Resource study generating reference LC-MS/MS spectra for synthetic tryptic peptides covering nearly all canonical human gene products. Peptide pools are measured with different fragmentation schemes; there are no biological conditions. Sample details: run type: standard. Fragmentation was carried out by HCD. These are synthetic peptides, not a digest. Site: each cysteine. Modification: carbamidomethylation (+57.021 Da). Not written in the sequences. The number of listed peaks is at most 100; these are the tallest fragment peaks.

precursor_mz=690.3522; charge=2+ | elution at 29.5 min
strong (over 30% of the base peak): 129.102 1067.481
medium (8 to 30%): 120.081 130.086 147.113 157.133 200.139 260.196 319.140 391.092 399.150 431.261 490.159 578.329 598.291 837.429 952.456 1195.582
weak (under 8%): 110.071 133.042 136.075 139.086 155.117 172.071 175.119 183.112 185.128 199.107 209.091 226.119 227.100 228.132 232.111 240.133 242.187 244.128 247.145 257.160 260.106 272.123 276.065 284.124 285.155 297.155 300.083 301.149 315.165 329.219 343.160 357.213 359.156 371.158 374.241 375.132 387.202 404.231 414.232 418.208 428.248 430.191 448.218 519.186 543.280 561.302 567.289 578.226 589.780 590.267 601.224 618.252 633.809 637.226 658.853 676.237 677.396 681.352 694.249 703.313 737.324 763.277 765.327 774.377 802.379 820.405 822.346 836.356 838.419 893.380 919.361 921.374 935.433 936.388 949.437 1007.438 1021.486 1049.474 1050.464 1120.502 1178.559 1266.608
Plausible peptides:
- IAKDDCVFGNIK (99%)
Theoretical neutral mass: 1378.6915 Da
Share of listed intensity explained: 79%
Precursor neutral mass: 1378.690 Da
Order not fixed by the main ion series: none
Peak assignments:
y1-H2O 129.102
y9 1067.481
y5 578.329
y4 431.261
int AK 200.139
y1 147.113
a2 157.133
y8 952.456
y10 2+ 598.291
y1-NH3 130.086
y7 837.429
int DDC 391.092
int FGN 319.140
y2 260.196
F immonium 120.081
int DDCV 490.159
y10 1195.582
b2 185.128
y6 677.396
y3 374.241
b4 428.248
y11 2+ 633.809
int KDD 359.156
y9-H2O 1049.474
y9-NH3 1050.464
int AKD 315.165
int DCV 375.132
int CV 260.106
y3-NH3 357.213
int AKDD 430.191
y11 1266.608
y10-NH3 2+ 589.780
b7 802.379
b10 1120.502
int KD 244.128
C(cam) immonium 133.042
y4-NH3 414.232
y5-NH3 561.302
b5 543.280
int GN 172.071
int DC 276.065
int CV-CO 232.111
b6 703.313
int KDDC 519.186
y7-NH3 820.405
b8 949.437
int VFGN 418.208
y10-NH3 1178.559
y8-NH3 935.433
precursor-H2O 2+ 681.352
a7 774.377
y2-H2O 242.187
int VF 247.145
int GNI 285.155
int NI 228.132